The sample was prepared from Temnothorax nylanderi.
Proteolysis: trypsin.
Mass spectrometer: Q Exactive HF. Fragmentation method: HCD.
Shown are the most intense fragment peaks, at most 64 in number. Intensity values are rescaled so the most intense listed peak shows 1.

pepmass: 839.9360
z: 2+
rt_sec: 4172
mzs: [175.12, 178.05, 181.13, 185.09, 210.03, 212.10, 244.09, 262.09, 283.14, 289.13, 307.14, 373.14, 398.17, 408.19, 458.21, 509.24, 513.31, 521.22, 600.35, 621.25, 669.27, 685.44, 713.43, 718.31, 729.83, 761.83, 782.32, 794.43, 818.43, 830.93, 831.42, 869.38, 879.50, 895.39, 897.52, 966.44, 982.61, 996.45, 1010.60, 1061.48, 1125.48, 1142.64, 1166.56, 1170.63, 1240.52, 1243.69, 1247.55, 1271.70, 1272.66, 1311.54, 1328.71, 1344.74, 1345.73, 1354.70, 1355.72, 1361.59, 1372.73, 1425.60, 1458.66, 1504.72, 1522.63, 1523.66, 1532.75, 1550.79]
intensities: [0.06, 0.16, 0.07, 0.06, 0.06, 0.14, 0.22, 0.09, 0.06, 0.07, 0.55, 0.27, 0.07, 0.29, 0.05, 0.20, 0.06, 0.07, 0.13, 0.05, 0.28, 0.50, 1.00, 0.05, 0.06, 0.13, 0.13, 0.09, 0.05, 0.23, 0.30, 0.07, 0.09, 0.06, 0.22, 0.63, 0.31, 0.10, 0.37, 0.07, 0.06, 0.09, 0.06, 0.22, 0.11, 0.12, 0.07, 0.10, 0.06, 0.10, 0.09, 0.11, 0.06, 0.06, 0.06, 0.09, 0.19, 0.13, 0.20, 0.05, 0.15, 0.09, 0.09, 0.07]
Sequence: RVSGISIPSIC(cam)TTC(cam)K
Estimated confidence: 99%
Other contenders: none
PTMs: carbamidomethylation on C11 and carbamidomethylation on C14
Monoisotopic mass: 1677.8542 Da
Mass error: +1.9 ppm
Explained intensity: 63%
Bond coverage: 10 of 14
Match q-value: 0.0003
Neutral mass: 1677.857 Da
Assignments:
307.14 y2 +C(cam)K
408.19 y3 +T
509.24 y4 +T
669.27 y5 +C(cam)
869.38 y7 +SI
966.44 y8 +P
1166.56 y10 +SI
513.31 b5
600.35 b6 +S
713.43 b7 +I
897.52 b9 +PS
1010.60 b10 +I
1170.63 b11 +C(cam)
1372.73 b13 +TT
1532.75 b14 +C(cam)
289.13 y2-H2O
879.50 b9-H2O
1354.70 b13-H2O
1355.72 b13-NH3
685.44 a7
982.61 a10
1142.64 a11
830.93 precursor-H2O^2+
831.42 precursor-NH3^2+
185.09 internal PS
262.09 internal C(cam)T
458.21 internal PSIC(cam)